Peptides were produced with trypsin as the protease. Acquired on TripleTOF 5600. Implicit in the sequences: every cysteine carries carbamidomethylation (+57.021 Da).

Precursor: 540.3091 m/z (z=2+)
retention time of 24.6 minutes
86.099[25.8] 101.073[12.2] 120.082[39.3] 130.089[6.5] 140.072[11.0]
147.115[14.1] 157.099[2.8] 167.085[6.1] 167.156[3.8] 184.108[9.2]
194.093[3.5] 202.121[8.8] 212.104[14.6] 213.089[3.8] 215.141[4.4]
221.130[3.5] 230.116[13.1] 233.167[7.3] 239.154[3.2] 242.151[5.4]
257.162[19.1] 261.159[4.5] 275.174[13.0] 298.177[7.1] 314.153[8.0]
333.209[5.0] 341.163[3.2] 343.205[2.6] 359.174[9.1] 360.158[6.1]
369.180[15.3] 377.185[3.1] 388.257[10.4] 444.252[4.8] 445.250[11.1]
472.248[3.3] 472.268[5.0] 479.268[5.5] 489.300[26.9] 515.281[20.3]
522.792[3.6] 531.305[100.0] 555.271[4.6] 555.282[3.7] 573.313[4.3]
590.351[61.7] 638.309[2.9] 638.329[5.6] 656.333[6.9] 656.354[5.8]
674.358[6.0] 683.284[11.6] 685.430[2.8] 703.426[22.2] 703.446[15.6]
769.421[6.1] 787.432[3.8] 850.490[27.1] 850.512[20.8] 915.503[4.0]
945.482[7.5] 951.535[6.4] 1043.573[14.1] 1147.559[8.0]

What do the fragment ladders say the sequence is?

For the precursor at m/z 540.3091 in charge state 2+, the neutral mass is 1078.604 Da.

Take water plus a proton (19.018) as the start and read the y series from the C-terminus:
y1 147.115: +128.097 = K
y2 275.174: +128.059 = Q
y3 388.257: +113.083 = L/I
y4 489.300: +101.043 = T
y5 590.351: +101.051 = T
y6 703.426: +113.075 = L/I
y7 850.512: +147.086 = F
Interval from the last y ion to the full peptide (MH+): 229.10 = maybe Q + T; order not shown

b series from the N-terminal end, starting value H+ (1.007):
b2 230.116: +229.109 = maybe Q + T; order not shown
b3 377.185: +147.069 = F

Together the steps give [229.109 Da]FLTTLQK, with each open stretch written as its mass. Read L as L or I.

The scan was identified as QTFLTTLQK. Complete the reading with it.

The gap of 229.109 is QT, calculated 229.106.
The whole peptide comes to 1078.602 Da, against 1078.604 measured.

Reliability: firm, 99%
What each peak is: Imm-L/I = 86.099, a1 = 101.073, Imm-F = 120.082, y1-17 = 130.089, y1 = 147.115, a2 = 202.121, b2-18 = 212.104, b2-17 = 213.089, int LT = 215.141, b2 = 230.116, int FL-28 = 233.167, int LQ = 242.151, y2-18 = 257.162, int FL = 261.159, y2 = 275.174, b3-18 = 359.174, b3-17 = 360.158, b3 = 377.185, y3 = 388.257, b4-18 = 472.248, y4-17 = 472.268, y4 = 489.300, precursor-18^2+ = 531.305, b5-18 = 573.313, y5 = 590.351, b6-18 = 674.358, y6-18 = 685.430, y6 = 703.426, b7-18 = 787.432, y7 = 850.512, b8-18 = 915.503, y8 = 951.535